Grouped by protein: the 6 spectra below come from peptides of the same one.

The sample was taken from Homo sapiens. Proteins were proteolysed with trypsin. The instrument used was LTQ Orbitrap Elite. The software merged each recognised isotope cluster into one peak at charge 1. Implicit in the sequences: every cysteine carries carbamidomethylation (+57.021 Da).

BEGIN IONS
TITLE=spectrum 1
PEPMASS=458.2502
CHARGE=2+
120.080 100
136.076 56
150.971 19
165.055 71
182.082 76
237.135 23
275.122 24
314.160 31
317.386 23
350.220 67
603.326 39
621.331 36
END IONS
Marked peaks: y(1) (182.082), b(2) (237.135), b(3) (350.220), b(6) (621.331), b(6)-H2O (603.326), immonium Y (136.076)
Best match: VHLPSSIY - confident, 99%

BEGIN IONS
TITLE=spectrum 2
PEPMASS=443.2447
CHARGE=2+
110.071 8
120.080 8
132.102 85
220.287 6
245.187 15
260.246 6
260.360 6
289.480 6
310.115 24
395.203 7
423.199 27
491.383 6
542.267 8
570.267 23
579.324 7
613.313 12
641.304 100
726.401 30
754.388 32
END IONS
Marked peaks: y(1) (132.102), y(2) (245.187), b(3) (310.115), b(4) (423.199), b(5) (570.267), b(6) (641.304), b(7) (754.388), a(4) (395.203), a(6) (613.313), immonium H (110.071), immonium F (120.080)
Best match: GDHLFALL - confident, 99%

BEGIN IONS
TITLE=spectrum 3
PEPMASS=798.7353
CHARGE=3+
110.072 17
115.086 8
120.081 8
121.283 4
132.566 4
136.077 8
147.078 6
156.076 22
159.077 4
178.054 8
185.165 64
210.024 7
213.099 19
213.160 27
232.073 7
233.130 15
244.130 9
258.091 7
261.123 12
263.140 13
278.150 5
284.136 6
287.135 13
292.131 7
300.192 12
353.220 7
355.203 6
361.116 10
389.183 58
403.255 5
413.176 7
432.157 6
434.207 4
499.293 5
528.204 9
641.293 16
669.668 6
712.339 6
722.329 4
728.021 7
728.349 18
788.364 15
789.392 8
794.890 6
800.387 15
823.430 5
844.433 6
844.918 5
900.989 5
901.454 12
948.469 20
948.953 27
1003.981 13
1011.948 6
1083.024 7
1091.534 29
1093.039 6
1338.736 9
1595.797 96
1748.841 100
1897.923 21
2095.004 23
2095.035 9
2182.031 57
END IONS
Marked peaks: y(1) (156.076), y(2) (213.099), y(3) (284.136), y(4) (413.176), y(5) (528.204), y(6) (641.293), y(7) (788.364), y(8) (901.454), y(12)++ (712.339), y(15) (1748.841), y(16)++ (948.469), y(18) (2095.004), y(19) (2182.031), y(19)+++ (728.021), b(2) (213.160), b(3) (300.192), b(5) (499.293), b(19)++ (1091.534), y(17)-NH3++ (1003.981), b(4)-H2O (353.220), b(19)-NH3++ (1083.024), a(2) (185.165), int SA (159.077), int SAQ (287.135), int SAQF (434.207), immonium H (110.072), immonium F (120.081), y(19)+++ M+1 (728.349)
Best match: LVSAQFPIDHFTHIFIDEAGH - confident, 99%

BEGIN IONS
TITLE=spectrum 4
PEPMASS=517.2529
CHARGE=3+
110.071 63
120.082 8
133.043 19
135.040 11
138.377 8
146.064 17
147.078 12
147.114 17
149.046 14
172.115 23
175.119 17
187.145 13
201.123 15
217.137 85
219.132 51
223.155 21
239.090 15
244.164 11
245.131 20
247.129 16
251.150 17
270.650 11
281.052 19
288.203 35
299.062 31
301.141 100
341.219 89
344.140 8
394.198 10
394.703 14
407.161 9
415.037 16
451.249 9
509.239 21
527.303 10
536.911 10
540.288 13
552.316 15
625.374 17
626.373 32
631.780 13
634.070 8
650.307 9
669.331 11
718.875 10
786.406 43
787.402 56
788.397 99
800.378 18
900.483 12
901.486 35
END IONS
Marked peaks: y(1) (175.119), y(2) (288.203), y(4) (540.288), y(4)++ (270.650), y(5) (669.331), y(6) (800.378), y(10)++ (650.307), b(2) (251.150), b(4) (509.239), b(10)++ (631.780), a(2) (223.155), immonium H (110.071)
Best match: HLEELQMEHDIR - confident, 99%

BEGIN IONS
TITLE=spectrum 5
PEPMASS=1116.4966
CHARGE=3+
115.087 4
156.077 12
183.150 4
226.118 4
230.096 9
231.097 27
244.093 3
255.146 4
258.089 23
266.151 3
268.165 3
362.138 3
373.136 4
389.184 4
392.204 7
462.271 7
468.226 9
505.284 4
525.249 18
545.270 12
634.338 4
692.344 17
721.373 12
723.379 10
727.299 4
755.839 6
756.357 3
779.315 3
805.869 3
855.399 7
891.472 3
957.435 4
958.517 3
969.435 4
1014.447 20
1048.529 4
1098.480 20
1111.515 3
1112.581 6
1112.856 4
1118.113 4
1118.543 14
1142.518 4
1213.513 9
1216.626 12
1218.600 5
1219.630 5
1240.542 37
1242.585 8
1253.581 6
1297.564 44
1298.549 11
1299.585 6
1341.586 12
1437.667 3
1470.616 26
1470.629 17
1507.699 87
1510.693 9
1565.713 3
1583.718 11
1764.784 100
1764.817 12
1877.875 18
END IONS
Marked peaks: y(1) (156.077), y(2) (255.146), y(3) (392.204), y(4) (505.284), y(5) (634.338), y(7) (957.435), y(10) (1240.542), y(11) (1297.564), y(13) (1507.699), y(15) (1764.784), y(16) (1877.875), b(5) (545.270), b(6) (692.344), b(7) (855.399), b(8) (969.435), b(9) (1098.480), b(10) (1213.513), b(11) (1341.586), b(12) (1470.616), b(13) (1583.718), b(13)-H2O (1565.713), int PQ (226.118), int PC-CO (230.096), int NE (244.093), int PC (258.089), int PLG (268.165), int EDQ (373.136), int LPCP (468.226), int PCPLG (525.249)
Best match: TPQFAFYNEDQELPCPLGPGECYELHVH - probable, 95%

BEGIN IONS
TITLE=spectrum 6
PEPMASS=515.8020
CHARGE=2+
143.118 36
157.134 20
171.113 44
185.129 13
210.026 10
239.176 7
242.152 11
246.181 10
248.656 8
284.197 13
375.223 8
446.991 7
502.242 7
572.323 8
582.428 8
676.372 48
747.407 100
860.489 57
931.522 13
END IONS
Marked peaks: y(2) (246.181), y(3) (375.223), y(6) (676.372), y(7) (747.407), y(8) (860.489), y(9) (931.522), b(2) (171.113), b(3) (284.197), a(2) (143.118), int AI-CO (157.134), int AI (185.129)
Best match: VAIAGLMEVK - confident, 99%

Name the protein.
Helicase MOV-10 (MOV10, Q9HCE1).

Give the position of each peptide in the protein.
TPQFAFYNEDQELPCPLGPGECYELHVH (174-201), HLEELQMEHDIR (345-356), GDHLFALL (394-401), VHLPSSIY (569-576), LVSAQFPIDHFTHIFIDEAGH (629-649), VAIAGLMEVK (657-666).

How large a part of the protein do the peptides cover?
They cover 9% of the protein, 87 of its 1003 residues.